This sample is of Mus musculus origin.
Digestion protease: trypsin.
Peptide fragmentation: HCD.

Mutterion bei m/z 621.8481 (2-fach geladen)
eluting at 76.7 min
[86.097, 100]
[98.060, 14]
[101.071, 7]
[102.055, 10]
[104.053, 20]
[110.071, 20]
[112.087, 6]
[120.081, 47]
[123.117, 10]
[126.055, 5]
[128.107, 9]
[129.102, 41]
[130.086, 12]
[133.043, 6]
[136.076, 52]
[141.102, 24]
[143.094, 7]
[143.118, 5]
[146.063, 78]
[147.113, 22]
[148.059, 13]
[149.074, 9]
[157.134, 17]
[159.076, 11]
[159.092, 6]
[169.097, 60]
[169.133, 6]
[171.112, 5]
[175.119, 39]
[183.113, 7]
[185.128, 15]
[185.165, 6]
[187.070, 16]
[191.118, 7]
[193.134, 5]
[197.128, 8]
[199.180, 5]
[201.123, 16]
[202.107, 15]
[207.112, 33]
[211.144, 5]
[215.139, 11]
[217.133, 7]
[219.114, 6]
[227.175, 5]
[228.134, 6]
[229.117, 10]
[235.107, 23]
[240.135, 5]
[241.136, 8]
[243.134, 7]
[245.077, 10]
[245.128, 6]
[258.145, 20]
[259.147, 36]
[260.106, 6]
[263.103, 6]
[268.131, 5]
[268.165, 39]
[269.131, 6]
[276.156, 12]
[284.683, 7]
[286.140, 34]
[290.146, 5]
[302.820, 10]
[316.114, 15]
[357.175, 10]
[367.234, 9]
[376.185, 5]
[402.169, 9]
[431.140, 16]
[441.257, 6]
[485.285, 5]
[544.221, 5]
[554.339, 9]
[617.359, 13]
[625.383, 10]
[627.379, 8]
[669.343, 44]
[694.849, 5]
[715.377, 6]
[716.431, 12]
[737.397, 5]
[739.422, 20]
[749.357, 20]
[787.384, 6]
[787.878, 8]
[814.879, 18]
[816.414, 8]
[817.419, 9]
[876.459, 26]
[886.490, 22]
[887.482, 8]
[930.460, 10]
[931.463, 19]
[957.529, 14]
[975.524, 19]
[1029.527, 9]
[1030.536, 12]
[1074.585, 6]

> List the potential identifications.
[Delta:H(2)C(2)]-AAVVC[Carbamidomethyl]VTLLDR
Match confidence: 0.85

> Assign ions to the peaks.
86.097 (imm. L/I) | 98.060 (b1) | 112.087 (imm. R-NH3) | 133.043 (imm. C(cam)) | 141.102 (a2) | 169.097 (b2) | 175.119 (y1) | 268.165 (b3) | 290.146 (y2) | 367.234 (b4) | 617.359 (y5) | 716.431 (y6) | 876.459 (y7) | 957.529 (y8-H2O) | 975.524 (y8) | 1074.585 (y9)

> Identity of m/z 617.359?
The peak at m/z 617.359 is y5: the last 5 residues (TLLDR), charge 1+.

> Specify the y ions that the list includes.
y1, y2, y5, y6, y7, y8 and y9.

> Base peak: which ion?
The annotation at m/z 86.097 is imm. L/I, which stands for the immonium ion of leucine or isoleucine.